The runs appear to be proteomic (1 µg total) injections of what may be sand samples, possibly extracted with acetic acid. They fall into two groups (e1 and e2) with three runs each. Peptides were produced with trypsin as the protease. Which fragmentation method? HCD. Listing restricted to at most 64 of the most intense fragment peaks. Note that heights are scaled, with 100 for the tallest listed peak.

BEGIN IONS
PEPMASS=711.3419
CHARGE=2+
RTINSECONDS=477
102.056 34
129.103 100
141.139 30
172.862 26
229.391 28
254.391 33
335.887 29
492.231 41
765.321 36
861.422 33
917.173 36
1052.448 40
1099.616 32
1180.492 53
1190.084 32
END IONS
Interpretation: KLESAQSADSEEK, 0.90
Modified residues: none | Mass error: +0.8 ppm | Matched intensity: 45% | Bond coverage: 3 of 12 | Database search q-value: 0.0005 | Order taken from the database: K1-L2, E3-Q6, S7-D9, S10-K13
Fragment matches: y4 492.231, y7 +SAD 765.321, y11 1180.492, y1-H2O 129.103, immonium E 102.056